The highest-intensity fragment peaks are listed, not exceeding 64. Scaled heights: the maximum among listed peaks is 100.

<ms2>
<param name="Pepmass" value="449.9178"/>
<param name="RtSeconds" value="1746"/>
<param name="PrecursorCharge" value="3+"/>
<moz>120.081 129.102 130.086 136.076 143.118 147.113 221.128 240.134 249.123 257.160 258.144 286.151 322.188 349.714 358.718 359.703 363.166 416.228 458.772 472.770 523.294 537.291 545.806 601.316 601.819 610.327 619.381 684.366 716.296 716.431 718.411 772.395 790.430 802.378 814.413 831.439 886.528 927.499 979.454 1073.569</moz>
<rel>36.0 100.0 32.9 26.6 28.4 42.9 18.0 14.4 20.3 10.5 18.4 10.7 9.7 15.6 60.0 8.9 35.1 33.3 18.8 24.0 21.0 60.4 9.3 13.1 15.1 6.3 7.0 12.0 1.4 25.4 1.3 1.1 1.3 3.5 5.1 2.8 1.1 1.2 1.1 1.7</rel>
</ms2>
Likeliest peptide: RREELFIEQK - 99%
PTMs: none; Formula: C59H98N18O18; Monoisotopic mass: 1346.7306 Da; Error: +0.7 ppm; Explained intensity: 54%; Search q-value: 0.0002; Organism: Mus musculus; Residues the ladder does not order: R1-E4, L5-F6
Fragment matches:
120.081 immonium F
129.102 y1-H2O
130.086 y1-NH3
147.113 y1
257.160 y2-H2O
258.144 y2-NH3
286.151 b4^2+
416.228 b6^2+
472.770 b7^2+
537.291 b8^2+
601.316 b9^2+
601.819 b9^2+ iso1
814.413 b6-NH3
831.439 b6
927.499 b7-NH3
1073.569 b8

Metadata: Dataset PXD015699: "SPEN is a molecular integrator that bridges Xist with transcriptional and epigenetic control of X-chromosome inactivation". Organism of origin: Mus musculus. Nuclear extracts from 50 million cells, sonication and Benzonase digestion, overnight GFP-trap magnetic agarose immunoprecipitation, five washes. Conditions of this sample: material: nuclear extract; extract: GFP-trap immunoprecipitate. Cleavage enzyme: trypsin. For these measurements the instrument was Q Exactive HF-X and fragmentation was done by HCD.